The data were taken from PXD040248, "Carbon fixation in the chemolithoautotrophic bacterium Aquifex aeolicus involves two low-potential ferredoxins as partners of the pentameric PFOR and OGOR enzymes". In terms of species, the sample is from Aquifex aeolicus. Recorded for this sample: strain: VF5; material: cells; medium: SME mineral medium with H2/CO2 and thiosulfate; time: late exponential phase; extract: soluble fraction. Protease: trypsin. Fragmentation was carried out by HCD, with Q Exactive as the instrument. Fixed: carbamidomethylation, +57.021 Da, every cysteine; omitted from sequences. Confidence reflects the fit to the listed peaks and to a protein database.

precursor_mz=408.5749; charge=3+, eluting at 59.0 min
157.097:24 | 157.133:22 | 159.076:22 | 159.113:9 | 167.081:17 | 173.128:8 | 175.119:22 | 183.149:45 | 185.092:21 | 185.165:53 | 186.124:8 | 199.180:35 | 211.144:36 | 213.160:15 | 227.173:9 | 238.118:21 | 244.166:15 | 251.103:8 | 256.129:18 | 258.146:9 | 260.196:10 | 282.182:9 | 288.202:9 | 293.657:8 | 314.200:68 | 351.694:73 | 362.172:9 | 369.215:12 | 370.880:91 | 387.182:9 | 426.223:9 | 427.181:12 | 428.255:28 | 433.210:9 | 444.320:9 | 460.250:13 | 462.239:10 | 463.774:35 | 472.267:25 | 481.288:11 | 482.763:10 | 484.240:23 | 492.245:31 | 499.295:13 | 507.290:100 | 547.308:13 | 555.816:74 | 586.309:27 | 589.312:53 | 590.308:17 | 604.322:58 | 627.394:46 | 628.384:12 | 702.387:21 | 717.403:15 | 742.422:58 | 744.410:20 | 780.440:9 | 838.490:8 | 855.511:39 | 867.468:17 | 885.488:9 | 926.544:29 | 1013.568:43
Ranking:
1. LPSALDNRPLK	99%
Modified residues: none | Molecular formula: C54H94N16O16 | Monoisotopic mass: 1222.7034 Da | Intensity explained: 56% | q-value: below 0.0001 | Source protein: UvrABC system protein B (uvrB, O67708) | Location: 371-381 | Organism: Aquifex aeolicus | Observed mass: 1222.703 Da
Marked peaks:
157.097:24 = int(PS-CO) | 157.133:22 = ? | 159.076:22 = int(SA) | 159.113:9 = ? | 167.081:17 = int(PS-H2O) | 173.128:8 = ? | 175.119:22 = ? | 183.149:45 = a(2) | 185.092:21 = int(PS) | 185.165:53 = ? | 186.124:8 = ? | 199.180:35 = ? | 211.144:36 = b(2) | 213.160:15 = ? | 227.173:9 = ? | 238.118:21 = int(PSA-H2O) | 244.166:15 = ? | 251.103:8 = ? | 256.129:18 = int(PSA) | 258.146:9 = ? | 260.196:10 = y(2) | 282.182:9 = ? | 288.202:9 = ? | 293.657:8 = ? | 314.200:68 = y(5)++ | 351.694:73 = ? | 362.172:9 = ? | 369.215:12 = b(4) | 370.880:91 = y(10)+++ | 387.182:9 = ? | 426.223:9 = ? | 427.181:12 = ? | 428.255:28 = y(7)++ | 433.210:9 = ? | 444.320:9 = ? | 460.250:13 = ? | 462.239:10 = ? | 463.774:35 = y(8)++ | 472.267:25 = ? | 481.288:11 = int(NRPL) | 482.763:10 = b(9)++ | 484.240:23 = int(PSALD) | 492.245:31 = ? | 499.295:13 = ? | 507.290:100 = y(9)++ | 547.308:13 = y(10)-NH3++ | 555.816:74 = y(10)++ | 586.309:27 = ? | 589.312:53 = ? | 590.308:17 = ? | 604.322:58 = ? | 627.394:46 = y(5) | 628.384:12 = ? | 702.387:21 = ? | 717.403:15 = ? | 742.422:58 = y(6) | 744.410:20 = ? | 780.440:9 = ? | 838.490:8 = ? | 855.511:39 = y(7) | 867.468:17 = b(8) | 885.488:9 = ? | 926.544:29 = y(8) | 1013.568:43 = y(9)